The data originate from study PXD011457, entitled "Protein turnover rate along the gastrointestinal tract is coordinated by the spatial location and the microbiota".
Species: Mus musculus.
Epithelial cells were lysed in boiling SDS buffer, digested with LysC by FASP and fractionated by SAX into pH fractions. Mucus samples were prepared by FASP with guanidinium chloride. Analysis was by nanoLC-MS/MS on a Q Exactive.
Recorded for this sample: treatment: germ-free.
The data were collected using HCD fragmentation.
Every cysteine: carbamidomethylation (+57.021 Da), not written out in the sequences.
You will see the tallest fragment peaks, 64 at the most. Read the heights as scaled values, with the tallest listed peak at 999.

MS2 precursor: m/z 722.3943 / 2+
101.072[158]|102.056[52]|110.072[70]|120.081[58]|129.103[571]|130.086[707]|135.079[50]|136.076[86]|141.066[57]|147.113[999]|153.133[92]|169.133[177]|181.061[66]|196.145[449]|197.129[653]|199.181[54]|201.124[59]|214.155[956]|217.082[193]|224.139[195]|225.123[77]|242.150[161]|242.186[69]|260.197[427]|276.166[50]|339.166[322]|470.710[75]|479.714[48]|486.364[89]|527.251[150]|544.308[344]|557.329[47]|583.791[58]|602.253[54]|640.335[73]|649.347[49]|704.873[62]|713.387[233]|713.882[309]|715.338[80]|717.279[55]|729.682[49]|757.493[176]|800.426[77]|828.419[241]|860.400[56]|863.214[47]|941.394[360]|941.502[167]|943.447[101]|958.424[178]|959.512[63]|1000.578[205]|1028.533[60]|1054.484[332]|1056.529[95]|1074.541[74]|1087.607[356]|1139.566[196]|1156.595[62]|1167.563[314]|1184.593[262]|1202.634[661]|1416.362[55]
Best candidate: QLN[+0.9840]SGADRDLLIK [0.99]
Modified residues: deamidation on N3 | Calculated monoisotopic mass: 1442.7729 Da | Error: +0.8 ppm | Share of listed intensity explained: 71% | Backbone bonds with an ion: 7 of 12 | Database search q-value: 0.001 | Source protein: Calcium-activated chloride channel regulator 1 (Clca1, Q9D7Z6) | Position in protein: 362-374 | Taxon: Mus musculus
Marked peaks: 147.113 y1, 260.197 y2, 486.364 y4, 757.493 y6, 1000.578 y9, 1087.607 y10, 544.308 y10^2, 1202.634 y11, 242.150 b2, 958.424 b9, 479.714 b9^2, 1184.593 b11, 649.347 b12^2, 129.103 y1-18, 130.086 y1-17, 242.186 y2-18, 224.139 b2-18, 225.123 b2-17, 339.166 b3-18, 941.394 b9-17, 470.710 b9-18^2, 1054.484 b10-17, 527.251 b10-18^2, 1167.563 b11-17, 583.791 b11-18^2, 640.335 b12-18^2, 101.072 a1, 214.155 a2, 1156.595 a11, 713.387 precursor-18^2, 713.882 precursor-17^2